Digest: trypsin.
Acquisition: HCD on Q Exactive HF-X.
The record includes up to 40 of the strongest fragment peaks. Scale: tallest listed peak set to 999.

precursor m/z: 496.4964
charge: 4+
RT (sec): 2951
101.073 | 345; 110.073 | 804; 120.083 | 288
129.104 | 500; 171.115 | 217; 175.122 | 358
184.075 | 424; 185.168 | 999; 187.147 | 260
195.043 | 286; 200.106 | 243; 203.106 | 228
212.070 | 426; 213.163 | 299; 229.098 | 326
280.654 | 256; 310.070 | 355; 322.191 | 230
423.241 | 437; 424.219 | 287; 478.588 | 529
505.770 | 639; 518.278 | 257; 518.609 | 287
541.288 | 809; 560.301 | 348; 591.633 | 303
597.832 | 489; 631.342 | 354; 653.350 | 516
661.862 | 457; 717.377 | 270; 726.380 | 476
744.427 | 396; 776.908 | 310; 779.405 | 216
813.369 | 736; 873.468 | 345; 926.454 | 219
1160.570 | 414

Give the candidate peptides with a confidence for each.
NNDSTEQIAHELAHTFR - 0.99

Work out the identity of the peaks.
541.288 y9^2, 110.073 H immonium, 505.770 y8^2, 653.350 y11-17^2, 597.832 y10^2, 726.380 y12^2, 661.862 y11^2, 423.241 y3, 212.070 b2-17, 744.427 y6, 175.122 y1, 631.342 y5, 560.301 y4, 873.468 y7, 101.073 Q immonium, 229.098 b2, 776.908 y13^2, 120.083 F immonium, 518.609 y13^3+i, 717.377 y12-18^2, 518.278 y13^3, 280.654 y4^2, 322.191 y2, 926.454 y16-17^2

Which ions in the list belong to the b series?
b2.

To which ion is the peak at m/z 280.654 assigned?
You are looking at y4^2 at m/z 280.654, which corresponds to the last 4 residues (HTFR), charge 2+.